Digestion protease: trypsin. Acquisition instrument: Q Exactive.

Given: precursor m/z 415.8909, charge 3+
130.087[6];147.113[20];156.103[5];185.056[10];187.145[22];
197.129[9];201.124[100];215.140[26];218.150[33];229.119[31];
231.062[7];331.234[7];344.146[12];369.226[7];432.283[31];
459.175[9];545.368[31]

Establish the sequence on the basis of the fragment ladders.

The precursor at m/z 415.8909, charge 3+, has a neutral mass of 1244.651 Da.

Start at 19.018 (water plus a proton) and follow the y series from the C-terminus:
y1 147.113: +128.095 = K
y2 218.150: +71.037 = A
y3 331.234: +113.084 = L/I
y4 432.283: +101.049 = T
y5 545.368: +113.085 = L/I
What is left from the last y ion to MH+: 700.29 = residues not identified by this step

Starting from a proton (1.007), the b series reads from the N-terminus:
b2 229.119: +228.112 = perhaps D + L/I, or E + V, or M + P (order unknown)
b3 344.146: +115.027 = D
b4 459.175: +115.029 = D

The complement of y 545.368 lies 242.12 from b 459.175: perhaps E + L/I, or K + N (order unknown)

Result: {228.112}DD{242.12}LTLAK, incomplete where a mass is shown. L is written for L/I.

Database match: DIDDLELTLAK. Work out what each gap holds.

- DI: calculated 228.111, observed 228.112
- LE: calculated 242.127, observed 242.12
Total: 1244.650 Da calculated, 1244.651 Da from the precursor.

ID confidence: secure, 99%
Interpreted peaks:
- y1-NH3, 130.087
- y1, 147.113
- internal-LT-CO, 187.145
- internal-LT-H2O, 197.129
- a2, 201.124
- internal-LT, 215.140
- y2, 218.150
- b2, 229.119
- internal-DD, 231.062
- y3, 331.234
- b3, 344.146
- y4, 432.283
- b4, 459.175
- y5, 545.368